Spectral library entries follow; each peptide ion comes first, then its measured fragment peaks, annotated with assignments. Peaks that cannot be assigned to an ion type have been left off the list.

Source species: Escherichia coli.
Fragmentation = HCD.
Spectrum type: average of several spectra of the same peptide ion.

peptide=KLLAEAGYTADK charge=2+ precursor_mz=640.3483
[101.108,56] (a1)
[129.102,1000] (y1-H2O)
[130.086,100] (y1-NH3)
[136.075,69] (imm Y)
[147.113,181] (y1)
[157.133,141] (int(LA-CO))
[185.128,82] (int(LA))
[224.175,65] (b2-H2O)
[225.160,49] (b2-NH3)
[242.186,91] (b2)
[262.139,107] (y2)
[333.176,63] (y3)
[337.259,83] (b3-H2O)
[355.269,67] (b3)
[426.305,40] (b4)
[654.306,69] (y6)
[725.345,123] (y7)
[854.382,101] (y8)
[925.422,191] (y9)
[1038.508,262] (y10)
[1151.583,117] (y11)
Estimated probability: 0.99

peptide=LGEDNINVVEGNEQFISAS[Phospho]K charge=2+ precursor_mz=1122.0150
[171.113,61] (b2)
[216.134,109] (y2-H3PO4)
[230.077,112] (int(DN))
[300.156,68] (b3)
[314.112,59] (y2)
[343.161,96] (int(DNI))
[374.203,694] (y4-H3PO4)
[415.181,174] (b4)
[416.141,87] (int(GEDN))
[472.179,376] (y4)
[487.287,309] (y5-H3PO4)
[511.214,98] (b5-H2O)
[512.198,418] (b5-NH3)
[585.264,115] (y5)
[614.314,202] (a6)
[625.282,281] (b6-NH3)
[634.356,303] (y6-H3PO4)
[642.308,299] (b6)
[732.333,134] (y6)
[739.325,246] (b7-NH3)
[756.352,144] (b7)
[762.413,99] (y7-H3PO4)
[837.409,68] (b8-H2O)
[838.394,290] (b8-NH3)
[843.364,59] (y7-NH3)
[855.420,322] (b8)
[891.454,97] (y8-H3PO4)
[937.461,65] (b9-NH3)
[954.491,145] (b9)
[1005.498,77] (y9-H3PO4)
[1062.521,619] (y10-H3PO4)
[1083.528,73] (b10)
[1160.497,273] (y10)
[1191.564,700] (y11-H3PO4)
[1271.531,158] (y11-H2O)
[1289.539,155] (y11)
[1290.636,1000] (y12-H3PO4)
[1388.609,348] (y12)
[1503.744,709] (y14-H3PO4)
[1601.723,190] (y14)
[1616.828,81] (y15-H3PO4)
Estimated probability: 0.98